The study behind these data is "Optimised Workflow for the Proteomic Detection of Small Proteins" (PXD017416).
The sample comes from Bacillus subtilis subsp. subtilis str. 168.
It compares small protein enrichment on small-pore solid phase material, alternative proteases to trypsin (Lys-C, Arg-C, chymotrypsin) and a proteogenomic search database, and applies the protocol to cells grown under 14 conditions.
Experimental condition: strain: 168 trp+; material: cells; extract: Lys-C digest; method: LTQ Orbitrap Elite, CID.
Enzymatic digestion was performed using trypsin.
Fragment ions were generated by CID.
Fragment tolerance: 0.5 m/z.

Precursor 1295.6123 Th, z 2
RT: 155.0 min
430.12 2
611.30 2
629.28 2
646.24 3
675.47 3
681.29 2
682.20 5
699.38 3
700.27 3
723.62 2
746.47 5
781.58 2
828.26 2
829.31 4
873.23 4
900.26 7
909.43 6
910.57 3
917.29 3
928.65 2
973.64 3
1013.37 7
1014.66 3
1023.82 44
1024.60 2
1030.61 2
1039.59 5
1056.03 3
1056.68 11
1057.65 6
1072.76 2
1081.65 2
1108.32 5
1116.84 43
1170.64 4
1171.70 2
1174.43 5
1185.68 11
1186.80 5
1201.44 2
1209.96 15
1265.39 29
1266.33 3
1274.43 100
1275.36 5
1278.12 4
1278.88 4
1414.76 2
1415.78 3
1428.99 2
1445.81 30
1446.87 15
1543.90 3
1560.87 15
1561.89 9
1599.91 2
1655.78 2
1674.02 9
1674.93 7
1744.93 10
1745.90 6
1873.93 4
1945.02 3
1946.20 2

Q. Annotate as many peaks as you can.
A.
mz,ion
675.47,y(5)
746.47,y(6)
909.43,y(7)
1056.68,y(8)
1185.68,y(9)
1445.81,y(11)
723.62,y(11)²⁺
1560.87,y(12)
1674.02,y(13)
1744.93,y(14)
873.23,y(14)²⁺
1873.93,y(15)
1945.02,y(16)
1023.82,y(17)²⁺
1116.84,y(19)²⁺
1209.96,y(21)²⁺
430.12,b(4)
646.24,b(6)
917.29,b(9)
1039.59,y(8)-NH3
1543.90,y(12)-NH3
1014.66,y(17)-H2O²⁺
629.28,b(6)-NH3
699.38,b(7)-H2O
828.26,b(8)-H2O
829.31,b(8)-NH3
1274.43,b(12)-H2O
910.57,y(7) 13C
1057.65,y(8) 13C
1186.80,y(9) 13C
1275.36,b(12)-H2O 13C
1446.87,y(11) 13C
1561.89,y(12) 13C
1674.93,y(13) 13C
1745.90,y(14) 13C
1946.20,y(16) 13C

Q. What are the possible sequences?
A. (carb)-EADADTAEAIDFLEFYARQMLK
Confidence: 0.85
Could also be: none in contention

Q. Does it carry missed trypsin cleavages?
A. Uncut after R18; total 1.